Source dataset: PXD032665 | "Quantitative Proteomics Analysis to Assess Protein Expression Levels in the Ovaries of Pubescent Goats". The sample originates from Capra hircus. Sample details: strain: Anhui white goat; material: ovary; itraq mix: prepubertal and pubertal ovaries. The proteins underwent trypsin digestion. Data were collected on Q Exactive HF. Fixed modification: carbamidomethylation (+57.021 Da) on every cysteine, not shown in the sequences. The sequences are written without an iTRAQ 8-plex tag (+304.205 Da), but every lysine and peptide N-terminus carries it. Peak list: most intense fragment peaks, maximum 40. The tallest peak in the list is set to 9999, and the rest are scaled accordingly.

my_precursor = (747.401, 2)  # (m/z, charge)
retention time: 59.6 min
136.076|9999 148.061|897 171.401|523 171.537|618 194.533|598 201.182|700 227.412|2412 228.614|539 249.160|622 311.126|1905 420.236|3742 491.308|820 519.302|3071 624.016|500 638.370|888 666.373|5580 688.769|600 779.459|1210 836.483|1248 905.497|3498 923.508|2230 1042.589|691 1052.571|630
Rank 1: DVFLGSFLYE
How sure: 0.90
Other contenders: none
Mods: only the fixed ones
Elemental formula: C65[13C]7H104N13[15N]O20
Bond coverage: 8 of 9
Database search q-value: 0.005
Cleavage: one end was not made by the enzyme
Order not fixed by the main ion series: F7-L8
Ion assignments:
136.076  imm. Y
148.061  y1
311.126  y2
420.236  b1
491.308  a2
519.302  b2
638.370  a3
666.373  b3
779.459  b4
836.483  b5
905.497  b6-18
923.508  b6
1052.571  b7-18